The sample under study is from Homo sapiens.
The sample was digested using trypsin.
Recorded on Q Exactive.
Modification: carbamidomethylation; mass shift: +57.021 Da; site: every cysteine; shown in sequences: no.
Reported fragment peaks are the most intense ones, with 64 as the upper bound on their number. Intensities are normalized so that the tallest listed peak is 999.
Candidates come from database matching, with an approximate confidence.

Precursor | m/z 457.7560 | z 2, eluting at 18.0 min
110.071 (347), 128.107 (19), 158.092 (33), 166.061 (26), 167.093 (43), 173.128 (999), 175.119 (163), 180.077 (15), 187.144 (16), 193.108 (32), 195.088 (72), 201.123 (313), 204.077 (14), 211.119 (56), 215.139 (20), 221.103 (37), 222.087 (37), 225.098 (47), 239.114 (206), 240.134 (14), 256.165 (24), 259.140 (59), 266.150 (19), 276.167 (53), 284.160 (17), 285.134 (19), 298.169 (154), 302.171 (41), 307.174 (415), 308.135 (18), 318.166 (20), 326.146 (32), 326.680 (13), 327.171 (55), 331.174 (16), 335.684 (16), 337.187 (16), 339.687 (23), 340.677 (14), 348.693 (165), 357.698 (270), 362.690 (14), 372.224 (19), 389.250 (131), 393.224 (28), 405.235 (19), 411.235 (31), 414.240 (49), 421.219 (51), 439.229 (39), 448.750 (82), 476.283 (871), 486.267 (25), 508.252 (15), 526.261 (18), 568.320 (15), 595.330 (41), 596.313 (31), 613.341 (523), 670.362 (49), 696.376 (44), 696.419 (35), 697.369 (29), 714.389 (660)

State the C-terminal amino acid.
Arginine (R).

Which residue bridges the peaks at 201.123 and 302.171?
Observed difference: 101.048. Matching residue: threonine (T). Residue mass: 101.048.

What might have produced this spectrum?
SLTHSLTR (confidence 99%)

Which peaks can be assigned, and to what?
y1 175.119, y2 276.167, y3 389.250, y4 476.283, y5 613.341, y5++ 307.174, y6 714.389, y6++ 357.698, y7++ 414.240, b2 201.123, b3 302.171, b4 439.229, b5 526.261, y1-NH3 158.092, y2-NH3 259.140, y3-NH3 372.224, y5-H2O 595.330, y5-NH3 596.313, y5-H2O++ 298.169, y6-H2O 696.376, y6-NH3 697.369, y6-H2O++ 348.693, y7-H2O++ 405.235, b3-H2O 284.160, b4-H2O 421.219, b5-H2O 508.252, a2 173.128, a4 411.235, p-H2O++ 448.750, internal-LT-CO 187.144, internal-TH-CO 211.119, internal-LT 215.139, internal-TH-H2O 221.103, internal-HS 225.098, internal-TH 239.114, internal-THS-H2O 308.135, internal-THS 326.146, imm(H) 110.071

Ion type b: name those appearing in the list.
b2, b3, b4 and b5.

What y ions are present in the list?
y1, y2, y3, y4, y5, y6 and y7.